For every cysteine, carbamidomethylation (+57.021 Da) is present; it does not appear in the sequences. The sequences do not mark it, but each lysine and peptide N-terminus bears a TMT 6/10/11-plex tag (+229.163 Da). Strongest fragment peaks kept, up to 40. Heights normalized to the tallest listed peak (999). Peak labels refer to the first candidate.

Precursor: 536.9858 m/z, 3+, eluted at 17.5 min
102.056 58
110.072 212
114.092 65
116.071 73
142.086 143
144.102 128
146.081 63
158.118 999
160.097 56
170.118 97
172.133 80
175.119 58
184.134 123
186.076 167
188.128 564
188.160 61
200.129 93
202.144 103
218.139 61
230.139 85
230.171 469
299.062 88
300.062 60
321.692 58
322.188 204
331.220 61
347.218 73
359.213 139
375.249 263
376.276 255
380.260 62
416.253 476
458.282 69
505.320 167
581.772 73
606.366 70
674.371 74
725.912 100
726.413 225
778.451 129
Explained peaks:
  102.056 immonium E
  230.171 tag ion
  331.220 a1
  359.213 b1
  376.276 y1
  416.253 b3++
  505.320 y2
  606.366 y3
  778.451 y5
Rank 1: EKDATTEK
Match probability: 99%
Formula: C61[13C]12H124N13[15N]3O23
Explained intensity: 28%
Bond coverage: 5 of 7
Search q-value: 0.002
Protein: Ryanodine receptor 1 (Ryr1, E9PZQ0)
Residues: 1377-1384

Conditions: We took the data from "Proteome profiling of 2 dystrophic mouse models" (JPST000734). The material is from Mus musculus. Conditions of this sample: strain: C57BL/6 background; material: tibialis anterior muscle; health: mixed: healthy and Duchenne muscular dystrophy models; time: 16 weeks of age; multiplexed genotypes: wild type, mdx, mdx52 (3 mice each); fraction: IEF fraction 60. The protein sample was treated with trypsin for digestion. The measurements used Q Exactive as the mass spectrometer and HCD for fragmentation.